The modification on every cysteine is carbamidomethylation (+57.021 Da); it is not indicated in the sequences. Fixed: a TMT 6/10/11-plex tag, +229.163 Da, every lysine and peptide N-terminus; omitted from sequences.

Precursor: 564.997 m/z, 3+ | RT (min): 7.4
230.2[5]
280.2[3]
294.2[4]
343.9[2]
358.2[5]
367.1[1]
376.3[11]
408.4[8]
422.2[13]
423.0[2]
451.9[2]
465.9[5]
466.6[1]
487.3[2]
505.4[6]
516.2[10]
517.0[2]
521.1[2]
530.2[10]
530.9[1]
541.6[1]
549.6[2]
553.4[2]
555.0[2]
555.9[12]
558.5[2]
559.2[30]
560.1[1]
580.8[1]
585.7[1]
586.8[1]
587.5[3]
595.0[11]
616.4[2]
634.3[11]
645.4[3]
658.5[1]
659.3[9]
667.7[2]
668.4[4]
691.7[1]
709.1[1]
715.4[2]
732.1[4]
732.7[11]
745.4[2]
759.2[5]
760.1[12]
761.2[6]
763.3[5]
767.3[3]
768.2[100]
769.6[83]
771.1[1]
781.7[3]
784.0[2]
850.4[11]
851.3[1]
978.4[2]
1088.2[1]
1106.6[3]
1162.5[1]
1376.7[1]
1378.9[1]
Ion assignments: {"b1²⁺": 294.2, "y1": 376.3, "b3²⁺": 422.2, "b4²⁺": 465.9, "y2": 505.4, "b5²⁺": 530.2, "parent-H2O³⁺": 559.2, "b1": 587.5, "b6²⁺": 595.0, "y3": 634.3, "b7²⁺": 659.3, "y4-H2O": 745.4, "y4": 763.3, "y5": 850.4, "y5 isotope": 851.3, "y7": 1106.6}
Proposed peptide: KQQSEEEK
ID confidence: confident
Mods: only the fixed ones; Elemental formula: C64[13C]12H128N15[15N]3O24; Calculated monoisotopic mass: 1691.9662 Da; Explained intensity: 29%; Cleavages seen: 6 of 7; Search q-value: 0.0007; Protein match: Ubiquitin carboxyl-terminal hydrolase 19 (Usp19, Q3UJD6); Residues: 839-846; Observed mass: 1691.969 Da

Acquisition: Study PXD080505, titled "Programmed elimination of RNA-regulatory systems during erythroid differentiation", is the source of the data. Species in the dataset: Homo sapiens and Mus musculus. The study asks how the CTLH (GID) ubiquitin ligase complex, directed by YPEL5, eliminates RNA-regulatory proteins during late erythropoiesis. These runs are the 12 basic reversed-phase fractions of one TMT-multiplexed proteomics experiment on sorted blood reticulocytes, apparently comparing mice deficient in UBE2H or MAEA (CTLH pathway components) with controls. Sorted reticulocytes lysed in urea, reduced/alkylated, chloroform-methanol precipitated, Trypsin/LysC digested, TMT labeled, pooled, basic pH reversed-phase fractionated (12 fractions), nanoLC on Accucore C18, Orbitrap Lumos/Ascend with FAIMS in SPS-MS3 mode. Sample conditions: material: sorted blood reticulocytes; method: TMT multiplexed, SPS-MS3 with FAIMS; fraction: BPRP fraction 02. Enzyme: trypsin. Fragmentation | CID. The fragment scans are low resolution (about ±0.5 m/z).